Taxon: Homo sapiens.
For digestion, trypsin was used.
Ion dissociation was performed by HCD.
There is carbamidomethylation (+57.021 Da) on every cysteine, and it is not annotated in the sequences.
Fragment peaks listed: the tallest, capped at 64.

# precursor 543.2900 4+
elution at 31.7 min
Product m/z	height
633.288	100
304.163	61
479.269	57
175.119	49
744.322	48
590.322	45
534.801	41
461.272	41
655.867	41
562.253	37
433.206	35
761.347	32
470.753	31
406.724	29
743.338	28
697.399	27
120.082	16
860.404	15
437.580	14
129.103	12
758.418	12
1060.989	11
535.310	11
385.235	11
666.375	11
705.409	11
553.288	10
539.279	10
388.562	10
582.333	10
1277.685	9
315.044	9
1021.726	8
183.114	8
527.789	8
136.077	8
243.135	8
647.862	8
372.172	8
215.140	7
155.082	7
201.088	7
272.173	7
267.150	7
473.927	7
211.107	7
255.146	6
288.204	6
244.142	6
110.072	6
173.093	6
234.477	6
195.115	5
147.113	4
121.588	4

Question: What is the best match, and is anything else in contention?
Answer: RRQEIEQKLEVQAEEER
Conf.: confident

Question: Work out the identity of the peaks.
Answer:
173.093 internal-AE-CO
175.119 y1
201.088 internal-AE
215.140 internal-EI-CO
243.135 internal-EI
304.163 y2
372.172 y6-H2O²⁺
406.724 b6²⁺
433.206 y3
437.580 b10³⁺
470.753 b7²⁺
534.801 b8²⁺
553.288 b4-NH3
562.253 y4
582.333 b9-H2O²⁺
633.288 y5
655.867 b10²⁺
666.375 b5-NH3
743.338 y6-H2O
744.322 y6-NH3
761.347 y6

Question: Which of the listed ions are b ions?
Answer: b6, b7, b8 and b10.